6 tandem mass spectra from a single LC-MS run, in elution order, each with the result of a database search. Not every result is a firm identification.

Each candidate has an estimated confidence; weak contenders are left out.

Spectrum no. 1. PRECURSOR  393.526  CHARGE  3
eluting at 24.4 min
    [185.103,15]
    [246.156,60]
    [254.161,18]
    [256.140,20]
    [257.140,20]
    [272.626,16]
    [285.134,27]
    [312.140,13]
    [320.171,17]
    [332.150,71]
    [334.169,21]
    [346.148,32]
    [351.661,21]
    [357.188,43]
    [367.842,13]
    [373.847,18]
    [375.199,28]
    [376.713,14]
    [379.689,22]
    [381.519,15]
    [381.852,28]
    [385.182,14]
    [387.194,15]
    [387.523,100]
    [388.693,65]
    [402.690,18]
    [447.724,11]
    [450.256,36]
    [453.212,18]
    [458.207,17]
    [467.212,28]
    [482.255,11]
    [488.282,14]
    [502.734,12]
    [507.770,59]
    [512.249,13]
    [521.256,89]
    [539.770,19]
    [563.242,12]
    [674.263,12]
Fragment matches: y2 at 246.16; y3 at 375.20; y4 at 488.28; y7^2 at 447.72; y8^2 at 521.26; b2 at 285.13; b5^2 at 346.15; b6^2 at 402.69; b7^2 at 467.21; b8^2 at 502.73; y3-18 at 357.19; y5-18^2 at 312.14; y8-18^2 at 512.25; b5-17 at 674.26; b7-18^2 at 458.21; a2 at 257.14; parent-18^3 at 387.52; int. RP at 254.16
Proposed peptide: HFRPELEAR + an aluminium ion in place of three protons (+23.958 Da) (site open)
How sure: probable, 90%
Alternative assignments: none in contention

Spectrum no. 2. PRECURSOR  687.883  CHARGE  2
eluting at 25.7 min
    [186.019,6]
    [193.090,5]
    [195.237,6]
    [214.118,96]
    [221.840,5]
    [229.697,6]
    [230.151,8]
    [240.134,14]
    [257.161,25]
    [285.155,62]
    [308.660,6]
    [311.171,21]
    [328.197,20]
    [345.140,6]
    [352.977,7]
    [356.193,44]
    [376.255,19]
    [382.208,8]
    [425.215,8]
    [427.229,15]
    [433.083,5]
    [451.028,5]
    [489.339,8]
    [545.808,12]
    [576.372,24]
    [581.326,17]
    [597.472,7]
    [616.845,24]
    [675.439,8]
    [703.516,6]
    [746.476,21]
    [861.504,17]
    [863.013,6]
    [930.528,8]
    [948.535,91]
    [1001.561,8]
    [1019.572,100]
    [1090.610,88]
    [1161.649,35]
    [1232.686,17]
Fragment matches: y3 at 376.26; y4 at 489.34; y5 at 576.37; y6 at 675.44; y7 at 746.48; y8 at 861.50; y9 at 948.54; y10 at 1019.57; y11 at 1090.61; y11^2 at 545.81; y12 at 1161.65; y12^2 at 581.33; y13 at 1232.69; y13^2 at 616.85; b3 at 214.12; b4 at 285.16; b5 at 356.19; b6 at 427.23; y9-18 at 930.53; y10-18 at 1001.56; a4 at 257.16; a5 at 328.20; int. TK at 230.15; int. AASN[+0.9840] at 345.14
Proposed peptide: AAAAAASN[+0.9840]AVSITKK
How sure: confident, 99%
Alternative assignments: none in contention

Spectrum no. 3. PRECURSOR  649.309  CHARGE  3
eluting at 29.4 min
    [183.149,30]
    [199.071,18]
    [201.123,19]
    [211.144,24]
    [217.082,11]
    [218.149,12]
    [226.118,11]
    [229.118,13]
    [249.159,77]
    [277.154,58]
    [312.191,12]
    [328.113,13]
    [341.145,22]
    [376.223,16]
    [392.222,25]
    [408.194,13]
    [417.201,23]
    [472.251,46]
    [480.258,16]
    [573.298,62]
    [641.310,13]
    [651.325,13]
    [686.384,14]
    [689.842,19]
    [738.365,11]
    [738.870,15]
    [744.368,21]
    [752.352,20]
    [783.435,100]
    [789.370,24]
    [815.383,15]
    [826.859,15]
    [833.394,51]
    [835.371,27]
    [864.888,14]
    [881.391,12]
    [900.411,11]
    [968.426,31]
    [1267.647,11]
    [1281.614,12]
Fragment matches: y4 at 472.25; y5 at 573.30; y6 at 686.38; y7 at 783.44; y7^2 at 392.22; int. PIT at 312.19
Proposed peptide: ITAEGESEESEPITPAER picked at isotope +1
How sure: possible, 60%
Alternative assignments: YGTHWDLDGGRGAAEAAAK (unlikely, 5%)

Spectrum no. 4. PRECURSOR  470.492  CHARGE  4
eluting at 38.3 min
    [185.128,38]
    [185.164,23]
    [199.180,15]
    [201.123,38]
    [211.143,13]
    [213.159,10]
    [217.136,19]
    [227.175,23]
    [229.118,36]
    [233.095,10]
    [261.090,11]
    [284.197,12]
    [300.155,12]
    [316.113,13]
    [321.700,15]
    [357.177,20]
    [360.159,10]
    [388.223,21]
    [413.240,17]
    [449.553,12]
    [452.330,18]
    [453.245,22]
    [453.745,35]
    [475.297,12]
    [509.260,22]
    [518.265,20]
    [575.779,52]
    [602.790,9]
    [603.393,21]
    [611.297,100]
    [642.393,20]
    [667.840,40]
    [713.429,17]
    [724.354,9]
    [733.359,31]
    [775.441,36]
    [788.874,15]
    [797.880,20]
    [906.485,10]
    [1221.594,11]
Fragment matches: y4 at 475.30; y5 at 603.39; y7 at 775.44; y7^2 at 388.22; y8 at 906.49; y8^2 at 453.75; y9^2 at 518.27; y10^2 at 575.78; y11 at 1221.59; y11^2 at 611.30; y12^2 at 667.84; y13^2 at 733.36; y14^2 at 797.88; b2 at 185.13; b3 at 284.20; b4 at 413.24; y9-18^2 at 509.26; y11-17^2 at 602.79; y13-18^2 at 724.35; y14-18^2 at 788.87; int. LV-28 at 185.16; int. VE-28 at 201.12; int. LV at 213.16; int. VE at 229.12; int. EM-28 at 233.10; int. EM at 261.09; int. LAD at 300.16; int. ADE at 316.11; int. VEM at 360.16
Proposed peptide: ALVEMLADEMGDKTAKR picked at isotope +1
How sure: confident, 99%
Alternative assignments: none in contention

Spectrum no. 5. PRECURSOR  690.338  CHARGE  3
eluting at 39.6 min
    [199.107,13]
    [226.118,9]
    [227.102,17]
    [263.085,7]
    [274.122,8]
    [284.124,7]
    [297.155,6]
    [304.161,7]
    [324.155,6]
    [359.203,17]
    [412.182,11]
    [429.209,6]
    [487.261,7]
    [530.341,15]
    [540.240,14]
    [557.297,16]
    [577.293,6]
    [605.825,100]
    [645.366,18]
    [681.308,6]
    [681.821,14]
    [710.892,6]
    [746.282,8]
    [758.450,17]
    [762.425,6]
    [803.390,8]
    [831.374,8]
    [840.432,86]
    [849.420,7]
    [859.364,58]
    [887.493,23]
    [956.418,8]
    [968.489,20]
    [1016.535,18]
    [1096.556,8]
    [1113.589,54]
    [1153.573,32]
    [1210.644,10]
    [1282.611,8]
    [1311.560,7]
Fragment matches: y4 at 530.34; y5 at 645.37; y6 at 758.45; y7 at 887.49; y8 at 1016.54; y9 at 1113.59; y9^2 at 557.30; y10 at 1210.64; y10^2 at 605.83; y12^2 at 710.89; b6 at 746.28; b7 at 859.36; b8 at 956.42; b11 at 1311.56; y9-17 at 1096.56; a2 at 263.09; a7 at 831.37; int. PE-28 at 199.11; int. PE at 227.10; int. PPE at 324.16; int. PPEELD at 681.31
Proposed peptide: C[+39.9949]FDDKPLPPEELDNIKR
How sure: likely, 70%
Alternative assignments: none in contention

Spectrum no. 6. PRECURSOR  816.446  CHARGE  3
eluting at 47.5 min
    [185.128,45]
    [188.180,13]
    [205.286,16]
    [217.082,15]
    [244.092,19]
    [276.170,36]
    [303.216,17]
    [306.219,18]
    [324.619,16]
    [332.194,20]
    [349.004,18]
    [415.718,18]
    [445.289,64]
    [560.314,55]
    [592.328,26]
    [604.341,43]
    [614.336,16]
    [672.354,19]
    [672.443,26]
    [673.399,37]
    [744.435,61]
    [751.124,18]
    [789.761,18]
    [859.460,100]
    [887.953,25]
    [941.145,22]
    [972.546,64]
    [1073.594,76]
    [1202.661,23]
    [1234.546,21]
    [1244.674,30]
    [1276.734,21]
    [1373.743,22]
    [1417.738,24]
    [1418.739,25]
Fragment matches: y2 at 303.22; y4 at 445.29; y5 at 560.31; y6 at 673.40; y7 at 744.44; y8 at 859.46; y9 at 972.55; y10 at 1073.59; y13 at 1417.74; y16^2 at 887.95; b2 at 185.13; b3 at 332.19; b6 at 672.44; b12 at 1373.74; y11-18^2 at 592.33; b11-18^2 at 614.34; int. SE at 217.08; int. FK at 276.17; y13 isotope at 1418.74
Proposed peptide: IAFKIVN[+0.9840]ELSEQTLDAIDAAKR picked at isotope +1
How sure: likely, 80%
Alternative assignments: IAFKIVNELSEQ[+0.9840]TLDAIDAAKR picked at isotope +1 (unlikely, 10%)

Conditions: Sample origin: Thermochaetoides thermophila. Conditions of this sample: material: purified mitochondrial complex I. Protein digestion was performed with trypsin. Data were collected with HCD fragmentation on Orbitrap Fusion Lumos.